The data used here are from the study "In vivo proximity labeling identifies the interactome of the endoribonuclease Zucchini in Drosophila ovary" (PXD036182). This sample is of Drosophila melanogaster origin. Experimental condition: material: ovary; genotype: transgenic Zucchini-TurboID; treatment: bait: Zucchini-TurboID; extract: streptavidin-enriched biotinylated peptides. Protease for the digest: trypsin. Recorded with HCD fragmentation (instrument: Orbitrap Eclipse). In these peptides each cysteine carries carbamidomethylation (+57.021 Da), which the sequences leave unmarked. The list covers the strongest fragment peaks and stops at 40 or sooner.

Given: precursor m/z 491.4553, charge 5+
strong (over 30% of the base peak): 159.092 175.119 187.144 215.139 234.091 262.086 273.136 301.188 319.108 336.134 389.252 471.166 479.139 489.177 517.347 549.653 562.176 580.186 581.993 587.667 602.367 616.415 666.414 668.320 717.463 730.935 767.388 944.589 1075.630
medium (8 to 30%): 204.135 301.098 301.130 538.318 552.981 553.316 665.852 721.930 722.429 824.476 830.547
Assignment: CTGCTINWEKKMNLTVKTIR
Confidence: 0.99
Formula: C104H177N31O31S3
Calculated monoisotopic mass: 2452.2389 Da
Precursor mass error: +0.5 ppm
Explained intensity: 77%
Bonds covered: 17 of 19
From protein: Nucleosome assembly protein NAP-1 (Nap1, Q24150)
Location: 231-250
Matched peaks:
175.12 y1+
389.25 y3+
517.35 y4+
616.42 y5+
717.46 y6+
830.55 y7+
944.59 y8+
1075.63 y9+
538.32 y9++
602.37 y10++
666.41 y11++
730.94 y12++
549.65 y13+++
587.67 y14+++
262.09 b2+
319.11 b3+
479.14 b4+
580.19 b5+
721.93 y12-H2O++
722.43 y12-NH3++
301.10 b3-H2O+
562.18 b5-H2O+
234.09 a2+
187.14 int(TI-CO)
215.14 int(TI)
273.14 int(NW-CO)
301.13 int(NW)
159.09 imm(W)